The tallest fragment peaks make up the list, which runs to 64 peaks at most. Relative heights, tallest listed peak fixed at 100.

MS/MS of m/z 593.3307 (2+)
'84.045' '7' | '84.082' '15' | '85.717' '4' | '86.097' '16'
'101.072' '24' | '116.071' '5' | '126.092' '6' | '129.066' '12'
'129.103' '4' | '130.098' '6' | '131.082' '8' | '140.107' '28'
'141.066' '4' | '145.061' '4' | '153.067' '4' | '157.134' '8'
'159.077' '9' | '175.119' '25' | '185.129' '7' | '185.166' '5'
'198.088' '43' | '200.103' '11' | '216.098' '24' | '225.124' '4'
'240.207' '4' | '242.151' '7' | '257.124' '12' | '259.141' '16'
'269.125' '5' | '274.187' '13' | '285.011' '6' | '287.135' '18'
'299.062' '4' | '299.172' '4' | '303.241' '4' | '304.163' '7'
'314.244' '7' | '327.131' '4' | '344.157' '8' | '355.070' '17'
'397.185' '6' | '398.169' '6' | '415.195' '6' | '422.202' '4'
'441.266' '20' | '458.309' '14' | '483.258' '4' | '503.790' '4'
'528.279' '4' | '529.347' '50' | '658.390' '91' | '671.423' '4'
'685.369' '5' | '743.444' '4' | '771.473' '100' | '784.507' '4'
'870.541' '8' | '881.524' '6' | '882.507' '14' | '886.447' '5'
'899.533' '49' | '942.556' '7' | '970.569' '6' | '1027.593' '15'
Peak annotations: y1 +R (175.12), y2 +V (274.19), y3 +K[+56.0262] (458.31), y4 +A (529.35), y5 +E (658.39), y6 +L (771.47), y7 +Q (899.53), y8 +A (970.57), y9 +G (1027.59), b2 +AS (159.08), b3 +G (216.10), b4 +A (287.14), b5 +Q (415.20), b6 +L (528.28), y7-H2O (881.52), y7-NH3 (882.51), y7-H2O++ (441.27), b2-H2O (141.07), b3-H2O (198.09), b4-H2O (269.13), b5-H2O (397.19), b5-NH3 (398.17), a2 (131.08), a4 (259.14), internal GA (129.07), internal SG (145.06), internal AQ (200.10), internal QL (242.15), internal GAQ (257.12), internal SGAQ (344.16), immonium E-H2O (84.05), immonium L/I (86.10), immonium Q (101.07)
Possible peptides:
1. ASGAQLEAK[+56.0262]VR	0.90
Modified residues: propionylation on K9 | Precursor mass error: -3.8 ppm | Intensity explained: 77% | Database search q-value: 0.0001

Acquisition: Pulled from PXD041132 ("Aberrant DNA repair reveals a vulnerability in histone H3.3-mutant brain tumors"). The sample was taken from Homo sapiens. Digestion was done with trypsin. Note that the data were acquired on Q Exactive HF with HCD fragmentation.